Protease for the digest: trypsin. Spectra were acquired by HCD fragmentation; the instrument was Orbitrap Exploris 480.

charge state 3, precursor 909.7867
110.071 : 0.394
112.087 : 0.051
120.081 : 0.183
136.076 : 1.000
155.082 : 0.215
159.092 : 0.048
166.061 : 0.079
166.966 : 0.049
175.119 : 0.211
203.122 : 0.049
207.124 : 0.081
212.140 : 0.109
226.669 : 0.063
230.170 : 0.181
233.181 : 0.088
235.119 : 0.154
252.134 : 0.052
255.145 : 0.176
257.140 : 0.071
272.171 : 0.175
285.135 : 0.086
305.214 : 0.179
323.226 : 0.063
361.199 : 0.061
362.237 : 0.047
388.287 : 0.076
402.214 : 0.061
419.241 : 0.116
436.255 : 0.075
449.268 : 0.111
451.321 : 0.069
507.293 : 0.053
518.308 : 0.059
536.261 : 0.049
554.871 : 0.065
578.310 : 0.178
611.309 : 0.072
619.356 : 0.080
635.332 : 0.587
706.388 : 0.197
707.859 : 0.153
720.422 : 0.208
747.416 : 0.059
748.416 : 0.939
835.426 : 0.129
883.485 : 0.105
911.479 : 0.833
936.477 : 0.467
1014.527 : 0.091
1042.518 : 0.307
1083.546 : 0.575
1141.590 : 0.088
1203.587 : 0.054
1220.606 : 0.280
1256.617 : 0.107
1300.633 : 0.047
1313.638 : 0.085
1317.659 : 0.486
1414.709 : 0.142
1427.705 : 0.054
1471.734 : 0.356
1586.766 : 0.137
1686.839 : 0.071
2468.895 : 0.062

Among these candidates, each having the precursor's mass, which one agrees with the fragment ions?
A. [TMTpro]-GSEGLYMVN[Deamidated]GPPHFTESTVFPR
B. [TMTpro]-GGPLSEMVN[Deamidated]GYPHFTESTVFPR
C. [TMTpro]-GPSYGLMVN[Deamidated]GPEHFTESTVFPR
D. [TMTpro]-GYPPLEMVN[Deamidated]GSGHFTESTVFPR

Candidate A, [TMTpro]-GSEGLYMVN[Deamidated]GPPHFTESTVFPR.

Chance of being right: 99%
Assigned peaks: imm(H) (110.071) | imm(R-NH3) (112.087) | imm(F) (120.081) | imm(Y) (136.076) | internal GP (155.082) | y1 (175.119) | internal PH-CO (207.124) | internal PH (235.119) | internal GPP (252.134) | y2-NH3 (255.145) | internal HF-CO (257.140) | y2 (272.171) | internal HF (285.135) | tag ion (305.214) | b1 (362.237) | y3-NH3 (402.214) | y3 (419.241) | b2 (449.268) | y4 (518.308) | b3 (578.310) | y5 (619.356) | b4 (635.332) | y6 (706.388) | y12(2+) (707.859) | a5 (720.422) | b5 (748.416) | y7 (835.426) | a6 (883.485) | b6 (911.479) | y8 (936.477) | a7 (1014.527) | b7 (1042.518) | y9 (1083.546) | b8 (1141.590) | y10-NH3 (1203.587) | y10 (1220.606) | b9 (1256.617) | y11-NH3 (1300.633) | b10 (1313.638) | y11 (1317.659) | y12 (1414.709) | y13 (1471.734) | y14 (1586.766)